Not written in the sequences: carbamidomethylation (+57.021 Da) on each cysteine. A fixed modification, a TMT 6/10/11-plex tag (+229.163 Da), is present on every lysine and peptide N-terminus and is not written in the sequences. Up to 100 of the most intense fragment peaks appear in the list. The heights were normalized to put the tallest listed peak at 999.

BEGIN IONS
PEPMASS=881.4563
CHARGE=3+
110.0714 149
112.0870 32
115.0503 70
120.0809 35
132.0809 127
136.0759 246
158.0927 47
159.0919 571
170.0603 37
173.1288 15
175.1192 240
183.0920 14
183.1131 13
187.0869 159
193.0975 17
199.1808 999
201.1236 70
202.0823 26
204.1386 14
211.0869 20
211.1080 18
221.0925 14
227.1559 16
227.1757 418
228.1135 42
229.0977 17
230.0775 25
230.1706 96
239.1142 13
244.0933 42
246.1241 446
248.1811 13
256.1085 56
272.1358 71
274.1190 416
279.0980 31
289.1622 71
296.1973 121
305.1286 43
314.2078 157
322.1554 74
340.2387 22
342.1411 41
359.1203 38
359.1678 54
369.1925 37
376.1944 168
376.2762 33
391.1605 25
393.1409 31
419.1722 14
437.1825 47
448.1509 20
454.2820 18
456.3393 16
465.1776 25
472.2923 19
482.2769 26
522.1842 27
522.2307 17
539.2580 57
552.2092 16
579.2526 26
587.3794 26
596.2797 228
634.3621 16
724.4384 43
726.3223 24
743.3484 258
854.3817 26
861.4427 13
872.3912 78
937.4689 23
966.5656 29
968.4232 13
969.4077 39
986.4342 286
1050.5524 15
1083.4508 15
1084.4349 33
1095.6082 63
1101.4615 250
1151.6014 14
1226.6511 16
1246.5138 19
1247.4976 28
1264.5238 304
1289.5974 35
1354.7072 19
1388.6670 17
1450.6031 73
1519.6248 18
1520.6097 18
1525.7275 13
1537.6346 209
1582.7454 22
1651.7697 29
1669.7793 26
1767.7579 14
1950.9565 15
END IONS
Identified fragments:
376.2762,y1
634.3621,y3
937.4689,y6
1050.5524,y7
1151.6014,y8
456.3393,b2
587.3794,b3
724.4384,b4
966.5656,b6
1095.6082,b7
1226.6511,b8
1354.7072,b9
110.0714,imm H
230.1706,cleaved tag
Best candidate: LLMHLEEMQHTISTDEEK
Certainty: 90%
PTMs: only the fixed ones
Formula: C108[13C]8H190N26[15N]2O37S2
Intensity explained: 7%
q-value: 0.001
Species: Homo sapiens
Observed mass: 2641.347 Da
Stretches of unproven order: L1-L2, L5-E6, S13-D15

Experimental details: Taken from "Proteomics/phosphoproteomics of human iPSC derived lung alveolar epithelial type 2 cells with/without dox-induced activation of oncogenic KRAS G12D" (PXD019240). Taxonomy: Homo sapiens. Experimental condition: strain: iPSC line with NKX2-1 GFP and SFTPC tdTomato reporters; material: iPSC-derived alveolar epithelial type 2 cells; genotype: doxycycline-inducible KRAS G12D in AAVS1; extract: whole proteome; tmt mix: doxycycline vs vehicle. The proteins had been digested by trypsin. Instrument: Q Exactive HF-X. The software merged each recognised isotope cluster into one peak at charge 1.